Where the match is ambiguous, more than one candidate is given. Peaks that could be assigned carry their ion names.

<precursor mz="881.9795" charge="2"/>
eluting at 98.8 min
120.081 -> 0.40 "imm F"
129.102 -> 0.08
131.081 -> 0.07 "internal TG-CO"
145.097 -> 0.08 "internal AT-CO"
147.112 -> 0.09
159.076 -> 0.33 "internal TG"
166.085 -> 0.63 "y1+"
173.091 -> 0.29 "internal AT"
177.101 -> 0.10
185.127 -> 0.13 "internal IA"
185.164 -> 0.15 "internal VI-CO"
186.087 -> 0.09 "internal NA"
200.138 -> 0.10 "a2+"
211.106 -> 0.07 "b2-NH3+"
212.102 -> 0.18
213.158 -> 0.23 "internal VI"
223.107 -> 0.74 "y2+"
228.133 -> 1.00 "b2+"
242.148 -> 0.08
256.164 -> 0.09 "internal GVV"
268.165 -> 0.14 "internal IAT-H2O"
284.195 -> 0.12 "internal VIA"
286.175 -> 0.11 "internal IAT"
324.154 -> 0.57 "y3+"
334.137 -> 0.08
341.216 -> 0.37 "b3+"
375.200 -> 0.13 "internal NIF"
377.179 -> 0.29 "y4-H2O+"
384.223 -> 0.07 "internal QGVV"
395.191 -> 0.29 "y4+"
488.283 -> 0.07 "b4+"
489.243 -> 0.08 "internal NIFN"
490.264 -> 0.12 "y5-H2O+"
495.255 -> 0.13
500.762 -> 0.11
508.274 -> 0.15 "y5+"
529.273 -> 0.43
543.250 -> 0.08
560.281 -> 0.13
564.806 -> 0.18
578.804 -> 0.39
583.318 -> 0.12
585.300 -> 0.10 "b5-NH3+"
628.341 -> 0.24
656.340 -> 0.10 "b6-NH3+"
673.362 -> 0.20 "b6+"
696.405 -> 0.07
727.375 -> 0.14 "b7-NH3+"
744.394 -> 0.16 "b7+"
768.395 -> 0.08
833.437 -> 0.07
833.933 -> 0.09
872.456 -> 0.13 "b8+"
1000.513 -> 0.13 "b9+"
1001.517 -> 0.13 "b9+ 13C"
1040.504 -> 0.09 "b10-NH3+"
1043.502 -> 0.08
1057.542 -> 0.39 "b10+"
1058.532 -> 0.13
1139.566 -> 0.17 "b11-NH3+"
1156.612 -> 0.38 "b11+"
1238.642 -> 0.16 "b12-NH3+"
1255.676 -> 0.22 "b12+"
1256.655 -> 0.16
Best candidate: INIFNAAQQGVVIATGF [99%]
Formula: C81H127N21O23; Calculated monoisotopic mass: 1761.9414 Da; Precursor mass error: +1.7 ppm; Share of listed intensity explained: 75%; Organism: Marchantia polymorpha; Termini: one end was not made by the enzyme; Order not fixed by the main ion series: I1-N2, N5-A6

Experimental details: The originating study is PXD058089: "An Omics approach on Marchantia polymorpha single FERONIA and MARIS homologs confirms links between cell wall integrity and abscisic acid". The sample is from Marchantia polymorpha. Recorded for this sample: run type: fraction series; material: thallus with rhizoids; pooled conditions: Tak-1, Tak-2, Mpfer-1, Mpmri-1; extract: strong cation exchange fractionation; fraction: SCX fraction 6. Digestion enzyme: trypsin. Recorded with HCD fragmentation (instrument: Q Exactive Plus).